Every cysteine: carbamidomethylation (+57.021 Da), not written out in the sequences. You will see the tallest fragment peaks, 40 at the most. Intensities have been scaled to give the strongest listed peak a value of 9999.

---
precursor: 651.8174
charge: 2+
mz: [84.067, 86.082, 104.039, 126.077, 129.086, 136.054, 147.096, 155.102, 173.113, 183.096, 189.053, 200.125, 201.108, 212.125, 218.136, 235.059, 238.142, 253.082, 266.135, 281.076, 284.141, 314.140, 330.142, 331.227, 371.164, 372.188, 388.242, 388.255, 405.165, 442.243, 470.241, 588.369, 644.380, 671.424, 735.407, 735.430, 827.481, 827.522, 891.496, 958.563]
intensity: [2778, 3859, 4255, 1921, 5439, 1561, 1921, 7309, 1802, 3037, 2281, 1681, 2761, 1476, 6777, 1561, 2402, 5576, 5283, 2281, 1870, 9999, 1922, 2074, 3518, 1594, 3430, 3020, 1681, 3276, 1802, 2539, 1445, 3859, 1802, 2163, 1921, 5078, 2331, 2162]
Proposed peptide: S[+79.9663]IMGVM[+15.9949]SLGIAK, good
Modified residues: phosphorylation on S1 and oxidation on M6
Calculated monoisotopic mass: 1301.6124 Da
Bonds covered: 4 of 11
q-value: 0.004
Protein: Phosphocarrier protein HPr (ptsH, P08877)
Location: 46-57
Species: Bacillus subtilis
Order not fixed by the main ion series: S1-M3, G4-V5, S7-L8, G9-K12
Peaks accounted for: y4 at 388.255, b5-H3PO4 at 470.241, y6 at 588.369, y7 at 735.407, y9 at 891.496

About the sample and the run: Sample source (organism): Bacillus subtilis. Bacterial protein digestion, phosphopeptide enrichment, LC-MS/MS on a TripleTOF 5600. Conditions of this sample: extract: phosphopeptide enrichment. The peptides come from proteins digested with trypsin. What were the spectra measured on? TripleTOF 5600.